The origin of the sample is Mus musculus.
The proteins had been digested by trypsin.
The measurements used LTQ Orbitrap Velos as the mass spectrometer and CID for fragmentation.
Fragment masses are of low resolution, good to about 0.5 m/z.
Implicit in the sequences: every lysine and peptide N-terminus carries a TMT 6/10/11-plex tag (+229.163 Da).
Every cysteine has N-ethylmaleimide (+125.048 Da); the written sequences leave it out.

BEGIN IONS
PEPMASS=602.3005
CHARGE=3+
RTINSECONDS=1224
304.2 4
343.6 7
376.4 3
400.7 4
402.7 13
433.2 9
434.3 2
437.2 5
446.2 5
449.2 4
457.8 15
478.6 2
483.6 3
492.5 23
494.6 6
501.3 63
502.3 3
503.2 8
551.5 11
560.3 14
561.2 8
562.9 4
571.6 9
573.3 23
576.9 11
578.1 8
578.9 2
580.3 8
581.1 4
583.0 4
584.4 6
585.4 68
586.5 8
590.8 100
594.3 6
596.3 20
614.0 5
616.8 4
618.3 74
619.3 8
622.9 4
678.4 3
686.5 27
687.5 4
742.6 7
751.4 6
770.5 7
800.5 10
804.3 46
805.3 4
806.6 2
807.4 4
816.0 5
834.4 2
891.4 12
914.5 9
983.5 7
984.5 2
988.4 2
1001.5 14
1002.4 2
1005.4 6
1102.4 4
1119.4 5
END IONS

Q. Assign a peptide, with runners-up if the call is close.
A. NTQINNSWGQEER [0.99]

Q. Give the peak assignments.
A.
618.3: y5
585.4: b8-H2O 2+
501.3: b7 2+
804.3: y6
686.5: b4
573.3: b3
492.5: b7-H2O 2+
596.3: p-H2O 3+
457.8: b6 2+
1001.5: b7
560.3: y9 2+
402.7: y6 2+
891.4: y7
800.5: b5
433.2: y3
914.5: b6
561.2: y4
503.2: y8 2+
619.3: y5 isotope
983.5: b7-H2O
1005.4: y8
751.4: b11 2+
594.3: b8 2+
446.2: y7 2+
1119.4: y9
816.0: b12 2+
622.9: b9 2+
805.3: y6 isotope
304.2: y2
616.8: y10 2+
687.5: b4 isotope
988.4: y8-NH3
1002.4: b7 isotope
434.3: y3 isotope